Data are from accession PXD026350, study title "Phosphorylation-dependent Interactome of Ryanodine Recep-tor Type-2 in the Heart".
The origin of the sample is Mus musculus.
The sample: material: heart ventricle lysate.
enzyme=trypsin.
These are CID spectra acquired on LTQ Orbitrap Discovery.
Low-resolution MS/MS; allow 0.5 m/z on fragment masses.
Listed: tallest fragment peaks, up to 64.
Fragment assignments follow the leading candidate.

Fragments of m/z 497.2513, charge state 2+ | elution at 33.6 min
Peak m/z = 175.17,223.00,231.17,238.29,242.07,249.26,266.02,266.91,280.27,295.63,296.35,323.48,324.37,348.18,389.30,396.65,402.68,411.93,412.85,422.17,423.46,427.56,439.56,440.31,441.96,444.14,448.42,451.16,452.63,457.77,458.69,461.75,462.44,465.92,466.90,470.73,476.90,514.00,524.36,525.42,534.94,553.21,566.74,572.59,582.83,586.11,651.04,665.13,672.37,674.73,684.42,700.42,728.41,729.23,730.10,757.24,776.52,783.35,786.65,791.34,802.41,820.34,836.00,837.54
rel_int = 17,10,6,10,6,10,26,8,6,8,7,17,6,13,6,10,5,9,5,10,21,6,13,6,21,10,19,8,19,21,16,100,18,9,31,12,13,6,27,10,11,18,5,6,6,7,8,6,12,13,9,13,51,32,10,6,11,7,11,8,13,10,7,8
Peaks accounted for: 175.17 [y1], 238.29 [a2], 266.02 [b2], 423.46 [y3], 461.75 [y7^2], 524.36 [y4], 525.42 [y4+i], 553.21 [b5-H2O], 700.42 [b6-H2O], 728.41 [y6], 729.23 [y6+i]
Best hit: AH(+57.02)GFTFTR, probability 80%; (+57.02)-AHGFTFTR, probability 5%
From protein: Pyruvate dehydrogenase E1 component subunit alpha, somatic form, mitochondrial (Pdha1, P35486)